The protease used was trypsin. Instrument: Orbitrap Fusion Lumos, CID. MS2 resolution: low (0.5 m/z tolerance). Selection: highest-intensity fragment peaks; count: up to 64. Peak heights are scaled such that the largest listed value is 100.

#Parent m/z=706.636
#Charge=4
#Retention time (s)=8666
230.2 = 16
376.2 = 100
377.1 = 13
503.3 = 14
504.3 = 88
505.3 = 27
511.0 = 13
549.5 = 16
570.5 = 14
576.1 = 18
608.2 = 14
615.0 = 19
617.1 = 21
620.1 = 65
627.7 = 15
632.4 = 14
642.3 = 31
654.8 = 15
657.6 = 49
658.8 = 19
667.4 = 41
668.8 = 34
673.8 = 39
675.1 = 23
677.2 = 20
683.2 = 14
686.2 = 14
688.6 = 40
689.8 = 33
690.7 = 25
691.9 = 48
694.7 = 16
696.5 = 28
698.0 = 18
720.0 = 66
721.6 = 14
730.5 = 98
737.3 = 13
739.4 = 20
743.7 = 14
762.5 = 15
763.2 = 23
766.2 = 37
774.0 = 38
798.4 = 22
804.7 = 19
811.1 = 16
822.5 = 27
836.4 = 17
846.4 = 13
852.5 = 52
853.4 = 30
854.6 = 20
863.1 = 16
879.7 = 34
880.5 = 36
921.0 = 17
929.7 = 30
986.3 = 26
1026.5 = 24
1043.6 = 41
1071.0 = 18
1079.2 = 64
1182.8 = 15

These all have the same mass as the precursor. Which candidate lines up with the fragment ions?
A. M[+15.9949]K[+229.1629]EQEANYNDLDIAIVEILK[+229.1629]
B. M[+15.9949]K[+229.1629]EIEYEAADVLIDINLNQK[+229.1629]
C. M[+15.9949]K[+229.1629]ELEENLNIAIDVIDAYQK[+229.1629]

Candidate C.

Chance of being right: 99%
Peak labels: 376.2 is y1 +K[+229.1629]; 504.3 is y2 +Q; 667.4 is y3 +Y; 683.2 is y10++; 739.4 is y11++ +I; 503.3 is b6++; 617.1 is b8++ +NL; 673.8 is b9++ +N; 730.5 is b10++ +I; 766.2 is b11++ +A; 822.5 is b12++ +I; 879.7 is b13++ +D; 929.7 is b14++ +V; 986.3 is b15++ +I; 1043.6 is b16++ +D; 1079.2 is b17++ +A; 836.4 is y5-NH3; 377.1 is y1 isotope